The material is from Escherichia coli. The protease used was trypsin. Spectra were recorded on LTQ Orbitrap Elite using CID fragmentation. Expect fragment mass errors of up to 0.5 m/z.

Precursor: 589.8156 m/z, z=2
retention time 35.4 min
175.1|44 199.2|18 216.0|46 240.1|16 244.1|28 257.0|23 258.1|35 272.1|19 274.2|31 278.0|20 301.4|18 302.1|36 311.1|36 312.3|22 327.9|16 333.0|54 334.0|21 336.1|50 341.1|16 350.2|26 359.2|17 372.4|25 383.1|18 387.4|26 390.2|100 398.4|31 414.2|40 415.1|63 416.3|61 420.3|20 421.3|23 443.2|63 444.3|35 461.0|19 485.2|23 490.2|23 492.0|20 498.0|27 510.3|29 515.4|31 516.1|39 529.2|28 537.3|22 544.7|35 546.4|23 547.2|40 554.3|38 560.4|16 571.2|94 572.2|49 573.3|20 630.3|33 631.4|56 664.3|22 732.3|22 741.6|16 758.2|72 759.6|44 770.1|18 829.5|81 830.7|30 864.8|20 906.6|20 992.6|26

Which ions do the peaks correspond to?
175.1 is y1 +R | 274.2 is y2 +V | 515.4 is y4 +KL | 630.3 is y5 +D | 829.5 is y7 +AQ | 992.6 is y8 +Y | 350.2 is b3 +GEY | 421.3 is b4 +A | 664.3 is b6 +QD | 830.7 is y7+i

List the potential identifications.
GEYAQDKLVR [almost certain]